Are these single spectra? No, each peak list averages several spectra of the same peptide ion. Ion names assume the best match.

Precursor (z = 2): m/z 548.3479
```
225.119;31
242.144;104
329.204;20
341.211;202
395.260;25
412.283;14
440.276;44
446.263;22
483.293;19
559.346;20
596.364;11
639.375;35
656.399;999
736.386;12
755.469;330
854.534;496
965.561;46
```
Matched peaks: 446.263 is y4+; 559.346 is y5+ +L; 656.399 is y6+ +P; 755.469 is y7+ +V; 854.534 is y8+ +V; 242.144 is b2+ +LQ; 341.211 is b3+ +V; 440.276 is b4+ +V; 639.375 is y6-NH3+; 965.561 is y9-NH3+; 483.293 is y9-NH3++; 225.119 is b2-NH3+; 412.283 is a4+; 395.260 is int. PLLA
Leading candidate: LQVVPLLASR (confident, 99%)
Calculated mass: 1094.6812 Da; Matched intensity: 98%; Bond coverage: 5 of 9; Protein match: Sucrose-phosphate synthase (SPS, P31927); Location: 959-968

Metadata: Sample organism: Zea mays. MS2 fragmentation method: CID.